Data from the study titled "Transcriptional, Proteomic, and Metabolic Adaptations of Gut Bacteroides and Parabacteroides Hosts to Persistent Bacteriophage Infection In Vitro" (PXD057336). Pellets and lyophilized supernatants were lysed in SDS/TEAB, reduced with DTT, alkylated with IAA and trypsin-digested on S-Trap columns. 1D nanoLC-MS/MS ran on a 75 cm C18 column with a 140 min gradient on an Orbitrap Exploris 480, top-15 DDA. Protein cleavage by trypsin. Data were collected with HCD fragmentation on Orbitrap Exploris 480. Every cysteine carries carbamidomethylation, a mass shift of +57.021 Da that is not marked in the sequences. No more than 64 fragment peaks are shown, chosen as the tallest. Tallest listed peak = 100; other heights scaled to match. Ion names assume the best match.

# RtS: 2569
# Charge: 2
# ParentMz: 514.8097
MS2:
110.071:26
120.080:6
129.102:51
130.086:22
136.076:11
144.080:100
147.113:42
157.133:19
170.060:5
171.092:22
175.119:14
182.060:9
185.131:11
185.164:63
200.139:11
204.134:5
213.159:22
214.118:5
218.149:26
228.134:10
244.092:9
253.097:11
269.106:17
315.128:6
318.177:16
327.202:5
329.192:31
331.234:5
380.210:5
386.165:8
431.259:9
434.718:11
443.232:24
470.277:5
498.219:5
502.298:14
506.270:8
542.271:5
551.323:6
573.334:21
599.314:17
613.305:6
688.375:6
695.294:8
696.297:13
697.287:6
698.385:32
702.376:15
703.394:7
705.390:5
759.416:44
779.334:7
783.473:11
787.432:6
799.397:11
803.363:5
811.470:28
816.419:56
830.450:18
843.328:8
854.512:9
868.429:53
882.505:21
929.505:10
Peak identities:
y1 +K	147.113
y2 +A	218.149
y3 +L	331.234
y6 +EEV	688.375
y7 +A	759.416
y7^2	380.210
b4	470.277
b5 +E	599.314
b6 +V	698.385
b7 +L	811.470
b8 +A	882.505
y1-H2O	129.102
y1-NH3	130.086
y2-H2O	200.139
y8-H2O	854.512
a7	783.473
Candidate peptides:
1. RLAEEVLAK [99%]
Theoretical neutral mass: 1027.6026 Da
Error: +2.2 ppm
Bonds covered: 7 of 8
Protein match: ABC transporter ATP-binding protein (DWX27_08140, A0A3E4I8L3)
Observed mass: 1027.605 Da
Probable second peptide in the scan: VLNEAAINGK, 2+, precursor 514.79. Ions: y2 204.134, b2 213.159, y3 318.177, b3 327.202, y4 431.259, y5 502.298, y6 573.334, y7 702.376, y8 816.419, y9 929.505